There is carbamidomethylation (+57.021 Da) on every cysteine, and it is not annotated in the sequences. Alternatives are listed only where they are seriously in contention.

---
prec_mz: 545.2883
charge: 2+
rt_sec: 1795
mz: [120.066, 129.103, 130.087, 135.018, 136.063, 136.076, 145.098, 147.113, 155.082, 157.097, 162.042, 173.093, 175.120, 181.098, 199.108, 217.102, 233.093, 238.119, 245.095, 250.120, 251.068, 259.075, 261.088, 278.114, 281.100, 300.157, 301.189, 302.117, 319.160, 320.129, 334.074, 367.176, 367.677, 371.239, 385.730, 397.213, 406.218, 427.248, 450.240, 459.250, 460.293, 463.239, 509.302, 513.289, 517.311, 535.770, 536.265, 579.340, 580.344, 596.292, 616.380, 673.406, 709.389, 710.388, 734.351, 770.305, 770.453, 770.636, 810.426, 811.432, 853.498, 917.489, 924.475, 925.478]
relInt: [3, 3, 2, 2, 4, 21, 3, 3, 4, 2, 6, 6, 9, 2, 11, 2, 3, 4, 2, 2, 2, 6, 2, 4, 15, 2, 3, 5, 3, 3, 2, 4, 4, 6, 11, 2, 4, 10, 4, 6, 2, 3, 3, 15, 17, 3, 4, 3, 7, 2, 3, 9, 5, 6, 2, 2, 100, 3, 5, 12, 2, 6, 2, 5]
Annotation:
175.120 → y1
460.293 → y4
517.311 → y5
616.380 → y6
673.406 → y7
770.453 → y8
385.730 → y8++
917.489 → y9
459.250 → y9++
173.093 → b2
320.129 → b3
371.239 → y3-H2O
853.498 → y9-CH4SO
427.248 → y9-CH4SO++
450.240 → y9-H2O++
155.082 → b2-H2O
302.117 → b3-H2O
145.098 → a2
513.289 → precursor-CH4SO++
129.103 → internal GV-CO
157.097 → internal GV
217.102 → internal M[+15.9949]P-CO
245.095 → internal M[+15.9949]P
What it could be:
  ATM[+15.9949]PGVGATLR [99%]
Elemental formula: C45H80N14O15S; Calculated mass: 1088.5648 Da; Precursor error: -2.6 ppm; Explained intensity: 56%; Backbone bonds with an ion: 7 of 10; From protein: DNA, SC005 (AO090005000254, Q2USX2); Location: 594-604; Neutral mass: 1088.562 Da; Stretches of unproven order: A1-T2, A8-L10

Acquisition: The study covers Lathyrus oleraceus and Aspergillus oryzae RIB40. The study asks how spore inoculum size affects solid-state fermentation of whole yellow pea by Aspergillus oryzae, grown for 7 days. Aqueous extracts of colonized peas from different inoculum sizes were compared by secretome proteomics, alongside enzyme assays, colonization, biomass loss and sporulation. Protease: trypsin. Acquired on Orbitrap Exploris 480.